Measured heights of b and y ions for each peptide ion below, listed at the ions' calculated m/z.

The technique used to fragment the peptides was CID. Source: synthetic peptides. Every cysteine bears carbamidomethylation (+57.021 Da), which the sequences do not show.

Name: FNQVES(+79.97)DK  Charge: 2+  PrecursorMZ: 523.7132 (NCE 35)
262.140, 999 <y2>; 279.594, 50 <y4^2>; 329.128, 30 <y5^2>; 390.177, 609 <b3>; 429.138, 959 <y3>
450.179, 150 <y7^2>; 489.246, 639 <b4>; 558.181, 470 <y4>; 618.288, 350 <b5>; 657.249, 899 <y5>
785.308, 270 <y6>; 899.351, 180 <y7>; 900.313, 140 <b7>

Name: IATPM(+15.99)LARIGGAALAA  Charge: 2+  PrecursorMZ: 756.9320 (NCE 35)
274.176, 20 <y3>; 286.176, 20 <b3>; 345.213, 40 <y4>; 416.250, 20 <y5>; 473.272, 30 <y6>
492.303, 10 <y11^2>; 520.800, 20 <b10^2>; 530.264, 70 <b5>; 549.310, 20 <b11^2>; 584.829, 130 <b12^2>
614.348, 410 <y13^2>; 620.348, 829 <b13^2>; 643.348, 80 <b6>; 664.871, 250 <y14^2>; 676.890, 949 <b14^2>
700.390, 30 <y15^2>; 712.408, 999 <b15^2>; 714.385, 90 <b7>; 799.478, 130 <y9>; 870.487, 180 <b8>
983.571, 210 <b9>; 1040.592, 80 <b10>; 1097.614, 40 <b11>; 1130.635, 10 <y12>; 1168.651, 140 <b12>
1227.688, 70 <y13>; 1239.688, 140 <b13>; 1328.735, 10 <y14>

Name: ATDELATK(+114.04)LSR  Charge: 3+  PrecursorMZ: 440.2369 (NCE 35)
173.092, 130 <b2>; 175.119, 30 <y1>; 262.151, 180 <y2>; 288.119, 20 <b3>; 309.190, 130 <y4^2>
359.714, 320 <y5^2>; 375.235, 240 <y3>; 395.233, 160 <y6^2>; 417.162, 70 <b4>; 451.775, 70 <y7^2>
472.738, 50 <b8^2>; 516.296, 60 <y8^2>; 529.280, 20 <b9^2>; 530.246, 70 <b5>; 572.796, 20 <b10^2>
573.809, 999 <y9^2>; 601.283, 60 <b6>; 617.373, 50 <y4>; 624.333, 160 <y10^2>; 702.330, 20 <b7>
718.421, 40 <y5>; 789.458, 30 <y6>; 902.542, 10 <y7>

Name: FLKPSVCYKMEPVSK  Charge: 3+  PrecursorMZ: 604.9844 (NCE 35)
234.145, 30 <y2>; 261.160, 30 <b2>; 389.255, 20 <b3>; 409.726, 10 <y7^2>; 430.266, 80 <y4>
491.257, 10 <y8^2>; 559.309, 30 <y5>; 562.302, 30 <b9^2>; 571.273, 50 <y9^2>; 573.340, 30 <b5>
620.807, 20 <y10^2>; 664.323, 40 <y11^2>; 672.408, 20 <b6>; 690.349, 70 <y6>; 692.344, 50 <b11^2>
712.849, 999 <y12^2>; 740.870, 10 <b12^2>; 776.897, 410 <y13^2>; 790.404, 40 <b13^2>; 818.444, 20 <y7>
832.439, 20 <b7>; 833.920, 50 <b14^2>; 981.507, 20 <y8>; 995.502, 60 <b8>; 1123.597, 10 <b9>

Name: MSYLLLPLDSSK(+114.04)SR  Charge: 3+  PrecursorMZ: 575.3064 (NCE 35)
219.080, 70 <b2>; 262.151, 40 <y2>; 296.164, 10 <y4^2>; 339.680, 30 <y5^2>; 382.143, 90 <b3>
397.194, 30 <y6^2>; 495.227, 120 <b4>; 502.262, 999 <y8^2>; 504.289, 70 <y3>; 558.804, 539 <y9^2>
591.321, 60 <y4>; 608.311, 120 <b5>; 615.346, 390 <y10^2>; 671.888, 200 <y11^2>; 678.353, 70 <y5>
721.395, 130 <b6>; 731.884, 20 <b12^2>; 753.420, 500 <y12^2>; 775.400, 20 <b13^2>; 793.380, 90 <y6>
796.936, 320 <y13^2>; 818.448, 20 <b7>; 906.464, 10 <y7>; 1003.517, 160 <y8>; 1116.601, 10 <y9>

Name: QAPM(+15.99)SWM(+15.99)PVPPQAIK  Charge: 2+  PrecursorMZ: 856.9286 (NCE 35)
331.234, 30 <y3>; 531.223, 10 <b5>; 556.345, 10 <y5>; 635.337, 40 <y11^2>; 653.398, 799 <y6>
717.302, 30 <b6>; 752.466, 10 <y7>; 757.381, 999 <y13^2>; 792.899, 80 <y14^2>; 849.519, 190 <y8>
996.555, 170 <y9>; 1060.459, 270 <b9>; 1182.634, 30 <y10>; 1269.666, 40 <y11>; 1513.754, 20 <y13>
1566.744, 20 <b14>; 1584.791, 20 <y14>

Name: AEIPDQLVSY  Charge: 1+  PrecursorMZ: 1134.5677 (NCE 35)
411.224, 20 <b4>; 526.251, 50 <b5>; 609.324, 50 <y5>; 654.309, 200 <b6>; 724.351, 20 <y6>
767.393, 310 <b7>; 821.404, 999 <y7>; 866.462, 899 <b8>; 934.488, 260 <y8>; 953.494, 420 <b9>

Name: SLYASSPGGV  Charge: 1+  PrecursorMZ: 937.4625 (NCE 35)
329.182, 917 <y4>; 364.187, 47 <b3>; 416.214, 435 <y5>; 435.224, 129 <b4>; 503.246, 376 <y6>
522.256, 47 <b5>; 574.283, 505 <y7>; 609.288, 999 <b6>; 706.341, 47 <b7>; 737.346, 599 <y8>
763.362, 153 <b8>; 820.384, 435 <b9>

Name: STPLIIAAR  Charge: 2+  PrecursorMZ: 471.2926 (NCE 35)
175.119, 20 <y1>; 189.087, 30 <b2>; 246.156, 20 <y2>; 317.193, 20 <y3>; 377.253, 999 <y7^2>
399.224, 20 <b4>; 427.777, 20 <y8^2>; 430.277, 60 <y4>; 512.308, 40 <b5>; 543.361, 40 <y5>
625.392, 10 <b6>; 696.429, 10 <b7>; 753.498, 110 <y7>; 767.466, 10 <b8>